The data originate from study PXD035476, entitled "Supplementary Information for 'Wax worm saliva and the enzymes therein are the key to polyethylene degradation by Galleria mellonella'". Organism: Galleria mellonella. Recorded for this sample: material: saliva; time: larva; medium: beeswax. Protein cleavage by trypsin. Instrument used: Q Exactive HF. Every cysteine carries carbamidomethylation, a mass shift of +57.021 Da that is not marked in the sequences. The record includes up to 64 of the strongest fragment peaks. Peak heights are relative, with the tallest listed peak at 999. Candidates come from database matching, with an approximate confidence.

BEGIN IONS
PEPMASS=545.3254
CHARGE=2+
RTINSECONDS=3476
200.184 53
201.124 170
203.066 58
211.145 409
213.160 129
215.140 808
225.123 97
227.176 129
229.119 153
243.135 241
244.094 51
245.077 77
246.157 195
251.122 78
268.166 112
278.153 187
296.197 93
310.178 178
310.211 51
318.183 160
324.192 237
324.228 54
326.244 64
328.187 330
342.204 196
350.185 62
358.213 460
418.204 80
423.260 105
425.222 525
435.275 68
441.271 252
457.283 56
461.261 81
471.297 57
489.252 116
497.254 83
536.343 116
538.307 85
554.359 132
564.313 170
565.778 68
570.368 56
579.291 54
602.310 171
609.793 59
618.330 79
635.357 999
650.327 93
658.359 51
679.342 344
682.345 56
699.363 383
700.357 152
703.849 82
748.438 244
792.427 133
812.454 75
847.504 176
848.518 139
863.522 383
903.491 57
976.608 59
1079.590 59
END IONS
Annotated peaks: 278.15 = y(2); 425.22 = y(3); 538.31 = y(4); 635.36 = y(5); 318.18 = y(5)^2; 748.44 = y(6); 847.50 = y(7); 243.14 = b(2); 342.20 = b(3); 618.33 = y(5)-NH3; 225.12 = b(2)-H2O; 324.19 = b(3)-H2O; 215.14 = a(2); 310.21 = int VLP; 324.23 = int LPI; 326.24 = int IVL; 358.21 = int PIF; 471.30 = int LPIF; 489.25 = int PIFM
Potential peptides:
1) EIVLPIFMK (prob. 99%)
Mods: none
Elemental formula: C53H88N10O12S
Monoisotopic mass: 1088.6304 Da
Matched intensity: 45%
Cleavages seen: 6 of 8
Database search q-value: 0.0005
From protein: Uncharacterized protein LOC113514943 (LOC113514943, A0A6J1WJK3)
Likely interfering peptide: EKHPSVLSDQDFIDEFLR/4 at m/z 544.52, with 564.31 = y(4); 579.29 = b(5); 679.34 = y(5); 792.43 = y(6)